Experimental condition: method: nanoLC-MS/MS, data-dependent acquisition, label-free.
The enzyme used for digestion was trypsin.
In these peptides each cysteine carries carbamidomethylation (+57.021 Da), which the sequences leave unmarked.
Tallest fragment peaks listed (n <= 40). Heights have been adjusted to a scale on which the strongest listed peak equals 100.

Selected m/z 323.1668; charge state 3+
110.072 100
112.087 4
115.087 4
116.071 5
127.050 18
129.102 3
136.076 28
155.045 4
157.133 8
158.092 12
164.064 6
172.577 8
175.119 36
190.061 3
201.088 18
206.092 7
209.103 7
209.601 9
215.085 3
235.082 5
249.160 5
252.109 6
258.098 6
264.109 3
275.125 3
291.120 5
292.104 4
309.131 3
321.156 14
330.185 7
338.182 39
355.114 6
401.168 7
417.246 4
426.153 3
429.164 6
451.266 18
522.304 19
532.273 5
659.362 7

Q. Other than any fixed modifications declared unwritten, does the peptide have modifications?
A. No.

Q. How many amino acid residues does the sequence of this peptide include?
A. It has 8 residues.

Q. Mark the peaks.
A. 175.119 is y1; 338.182 is y2; 451.266 is y3; 522.304 is y4; 659.362 is y5; 330.185 is y5(2+); 309.131 is b3; 158.092 is y1-17; 321.156 is y2-17; 155.045 is b2-17; 291.120 is b3-18; 292.104 is b3-17; 429.164 is b4-17; 215.085 is b4-17(2+); 209.103 is internal HA; 252.109 is internal NH; 275.125 is internal HH; 110.072 is imm H; 112.087 is imm R-17; 136.076 is imm Y

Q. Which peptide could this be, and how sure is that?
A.
  GNHHALYR, probability 99%